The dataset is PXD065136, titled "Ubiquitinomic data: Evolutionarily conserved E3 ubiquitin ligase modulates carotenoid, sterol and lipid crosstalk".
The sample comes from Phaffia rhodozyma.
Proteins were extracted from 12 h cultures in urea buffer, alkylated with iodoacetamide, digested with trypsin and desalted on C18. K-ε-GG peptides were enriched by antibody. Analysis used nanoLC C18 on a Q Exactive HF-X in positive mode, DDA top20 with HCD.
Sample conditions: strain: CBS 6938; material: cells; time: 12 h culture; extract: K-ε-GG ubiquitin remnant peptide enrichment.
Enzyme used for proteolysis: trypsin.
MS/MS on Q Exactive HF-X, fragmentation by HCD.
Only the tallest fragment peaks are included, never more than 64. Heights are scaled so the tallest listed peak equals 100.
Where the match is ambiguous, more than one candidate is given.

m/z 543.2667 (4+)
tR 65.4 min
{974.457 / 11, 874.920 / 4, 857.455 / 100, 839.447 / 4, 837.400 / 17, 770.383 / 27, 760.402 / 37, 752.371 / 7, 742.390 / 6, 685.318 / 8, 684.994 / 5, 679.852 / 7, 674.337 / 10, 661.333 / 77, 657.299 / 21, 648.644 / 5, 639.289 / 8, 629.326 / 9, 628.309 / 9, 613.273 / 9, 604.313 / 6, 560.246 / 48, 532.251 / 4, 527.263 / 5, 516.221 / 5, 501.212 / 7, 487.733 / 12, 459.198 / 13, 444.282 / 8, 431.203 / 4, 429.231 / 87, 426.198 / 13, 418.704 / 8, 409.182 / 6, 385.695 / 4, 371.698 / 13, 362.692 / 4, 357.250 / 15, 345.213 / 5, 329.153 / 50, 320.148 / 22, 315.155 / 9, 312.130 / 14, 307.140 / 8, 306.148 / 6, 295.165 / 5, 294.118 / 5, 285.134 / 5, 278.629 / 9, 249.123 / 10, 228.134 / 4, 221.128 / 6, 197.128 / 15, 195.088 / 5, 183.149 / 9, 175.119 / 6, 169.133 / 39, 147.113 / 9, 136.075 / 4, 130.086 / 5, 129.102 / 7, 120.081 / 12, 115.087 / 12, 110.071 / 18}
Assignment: VQGHDSSTTGLIHYFQSHR [0.99]
Elemental formula: C94H140N30O30; Calculated mass: 2169.0352 Da; Intensity explained: 13%; Cleavages seen: 9 of 18; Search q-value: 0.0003; Taxon: Phaffia rhodozyma
Fragment annotation: H immonium = 110.071; y6 = 837.400; F immonium = 120.081; y7²⁺ = 487.733; y7 = 974.457; y5 = 674.337; y10²⁺ = 629.326; y11²⁺ = 679.852; y1 = 175.119; y4 = 527.263; Y immonium = 136.075; b2 = 228.134; y15²⁺ = 874.920